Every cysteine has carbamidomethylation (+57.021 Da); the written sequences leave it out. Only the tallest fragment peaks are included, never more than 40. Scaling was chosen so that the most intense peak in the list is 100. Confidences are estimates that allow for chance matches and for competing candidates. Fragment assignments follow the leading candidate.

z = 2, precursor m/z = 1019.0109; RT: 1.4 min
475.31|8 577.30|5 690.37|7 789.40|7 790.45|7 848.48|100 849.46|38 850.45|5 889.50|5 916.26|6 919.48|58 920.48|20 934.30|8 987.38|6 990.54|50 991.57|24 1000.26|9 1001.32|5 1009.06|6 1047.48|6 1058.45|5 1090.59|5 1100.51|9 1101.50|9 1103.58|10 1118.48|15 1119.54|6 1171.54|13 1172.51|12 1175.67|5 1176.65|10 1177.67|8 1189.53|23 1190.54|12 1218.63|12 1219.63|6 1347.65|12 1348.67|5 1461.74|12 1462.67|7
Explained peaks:
- 475.31: y5
- 848.48: y8 +PYI
- 919.48: y9 +A
- 990.54: y10 +A
- 1103.58: y11 +I
- 1218.63: y12 +D
- 1347.65: y13 +E
- 1461.74: y14 +N
- 690.37: b6
- 934.30: b8 +ED
- 1047.48: b9 +I
- 1118.48: b10 +A
- 1189.53: b11 +A
- 916.26: b8-H2O
- 1100.51: b10-H2O
- 1101.50: b10-NH3
- 1171.54: b11-H2O
- 1090.59: a10
- 849.46: y8 iso1
- 920.48: y9 iso1
- 991.57: y10 iso1
- 1119.54: b10 iso1
- 1190.54: b11 iso1
- 1219.63: y12 iso1
- 1348.67: y13 iso1
- 1462.67: y14 iso1
Match: LSFDINEDIAAPYIATGAR - 90%
Molecular formula: C91H141N23O30; Monoisotopic mass: 2036.0215 Da; Intensity explained: 83%; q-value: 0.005; Precursor neutral mass: 2036.007 Da; Order not shown by the fragments: L1-I5, P12-I14, A15-R19

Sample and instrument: Enzyme: trypsin. Which instrument? LTQ Orbitrap Velos. Expect fragment mass errors of up to 0.5 m/z.